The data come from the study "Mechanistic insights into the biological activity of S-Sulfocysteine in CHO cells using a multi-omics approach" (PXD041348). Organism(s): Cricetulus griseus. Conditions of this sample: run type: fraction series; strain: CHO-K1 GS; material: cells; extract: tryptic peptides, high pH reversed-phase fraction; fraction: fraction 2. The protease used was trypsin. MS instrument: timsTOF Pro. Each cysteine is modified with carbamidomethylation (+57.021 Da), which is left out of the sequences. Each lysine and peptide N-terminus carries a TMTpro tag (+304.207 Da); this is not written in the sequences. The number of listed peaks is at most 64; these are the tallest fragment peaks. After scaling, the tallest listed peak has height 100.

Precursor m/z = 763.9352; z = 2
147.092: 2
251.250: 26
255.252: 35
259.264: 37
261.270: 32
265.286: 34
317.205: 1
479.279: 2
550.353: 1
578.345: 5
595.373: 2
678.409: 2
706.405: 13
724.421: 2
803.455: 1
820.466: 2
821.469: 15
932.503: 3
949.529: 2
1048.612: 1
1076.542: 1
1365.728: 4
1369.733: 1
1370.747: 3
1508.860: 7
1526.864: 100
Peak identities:
479.279	b2
550.353	a3
578.345	b3
595.373	y3
678.409	a4
706.405	b4
724.421	y4
803.455	b5
821.469	y5
932.503	b6
949.529	y6
1076.542	b8
1526.864	prec
Peptide candidates:
1) SSVQPEGSK - highly likely
Mods: only the fixed ones; Calculated monoisotopic mass: 1525.8597 Da; Explained intensity: 45%; Cleavages seen: 6 of 8; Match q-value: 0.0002; Protein match: Poly [ADP-ribose] polymerase (Parp3, G3H896); Protein positions: 7-15; Neutral mass: 1525.856 Da; Order taken from the database: S1-S2, G7-S8